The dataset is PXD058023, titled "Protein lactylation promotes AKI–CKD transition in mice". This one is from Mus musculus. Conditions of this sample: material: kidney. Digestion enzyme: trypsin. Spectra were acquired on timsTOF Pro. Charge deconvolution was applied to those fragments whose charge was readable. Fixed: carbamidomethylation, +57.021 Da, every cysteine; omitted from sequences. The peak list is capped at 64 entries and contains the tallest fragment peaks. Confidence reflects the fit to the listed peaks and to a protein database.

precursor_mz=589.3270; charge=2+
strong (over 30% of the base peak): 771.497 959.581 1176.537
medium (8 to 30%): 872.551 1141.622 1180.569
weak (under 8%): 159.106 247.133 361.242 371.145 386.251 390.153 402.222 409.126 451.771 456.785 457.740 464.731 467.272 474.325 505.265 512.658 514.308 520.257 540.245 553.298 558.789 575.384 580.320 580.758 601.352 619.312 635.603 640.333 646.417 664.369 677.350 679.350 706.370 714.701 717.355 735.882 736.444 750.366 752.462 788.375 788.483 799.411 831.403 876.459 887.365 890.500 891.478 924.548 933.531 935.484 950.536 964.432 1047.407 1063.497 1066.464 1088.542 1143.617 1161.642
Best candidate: SMSTPVTLKK[+86.0368] - 65%; or SMSTPVTLK[+86.0368]K - 25%
The doubt is over which residue is modified.
Measured neutral mass: 1176.639 Da
Peak labels (first sequence): y2 (361.242) | y6^2 (386.251) | y3 (474.325) | y4 (575.384) | prec-18^2 (580.320) | y6 (771.497) | b8-18 (799.411) | y7 (872.551) | y8 (959.581)